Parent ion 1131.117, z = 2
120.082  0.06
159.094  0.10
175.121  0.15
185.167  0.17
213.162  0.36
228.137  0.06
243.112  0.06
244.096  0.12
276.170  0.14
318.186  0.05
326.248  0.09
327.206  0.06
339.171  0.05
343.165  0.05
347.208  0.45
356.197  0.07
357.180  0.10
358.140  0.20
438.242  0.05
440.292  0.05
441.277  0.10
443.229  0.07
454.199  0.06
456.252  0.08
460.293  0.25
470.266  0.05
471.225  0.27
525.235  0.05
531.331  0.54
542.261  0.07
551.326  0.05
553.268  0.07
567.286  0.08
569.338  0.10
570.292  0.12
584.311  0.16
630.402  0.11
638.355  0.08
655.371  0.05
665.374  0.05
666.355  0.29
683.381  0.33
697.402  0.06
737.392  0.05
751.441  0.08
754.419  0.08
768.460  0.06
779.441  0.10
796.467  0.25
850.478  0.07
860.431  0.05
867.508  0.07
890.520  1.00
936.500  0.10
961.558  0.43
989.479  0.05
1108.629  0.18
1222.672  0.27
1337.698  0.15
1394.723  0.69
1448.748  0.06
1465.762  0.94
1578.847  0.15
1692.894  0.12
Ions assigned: 175.121 is y1 +R, 276.170 is y2 +T, 347.208 is y3 +A, 460.293 is y4 +I, 531.331 is y5 +A, 630.402 is y6 +V, 890.520 is y8 +PY, 961.558 is y9 +A, 1108.629 is y10 +F, 1222.672 is y11 +N, 1337.698 is y12 +D, 1394.723 is y13 +G, 1465.762 is y14 +A, 1578.847 is y15 +I, 1692.894 is y16 +N, 213.162 is b2 +VL, 326.248 is b3 +I, 441.277 is b4 +D, 569.338 is b5 +Q, 683.381 is b6 +N, 796.467 is b7 +I, 867.508 is b8 +A, 551.326 is b5-H2O, 665.374 is b6-H2O, 666.355 is b6-NH3, 779.441 is b7-NH3, 850.478 is b8-NH3, 185.167 is a2, 228.137 is internal NI, 243.112 is internal QN, 244.096 is internal DQ, 356.197 is internal QNI, 357.180 is internal IDQ, 358.140 is internal DQN, 470.266 is internal LIDQ, 471.225 is internal IDQN, 120.082 is F immonium
Rank 1: VLIDQNIAGDNFAPYVAIATR
Probability: 99%
PTMs: none
Chemical formula: C102H161N27O31
Calculated monoisotopic mass: 2260.1852 Da
Intensity explained: 82%
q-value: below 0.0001

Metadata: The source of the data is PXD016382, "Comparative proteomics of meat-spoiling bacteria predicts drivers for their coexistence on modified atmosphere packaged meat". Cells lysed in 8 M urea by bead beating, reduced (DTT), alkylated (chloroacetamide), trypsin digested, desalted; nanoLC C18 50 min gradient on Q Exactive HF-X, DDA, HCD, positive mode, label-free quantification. Sample conditions: material: bacterial cells; medium: meat simulation medium; time: exponential growth phase. Protein digestion was performed with trypsin. MS2 spectra: HCD, acquired on Q Exactive HF-X.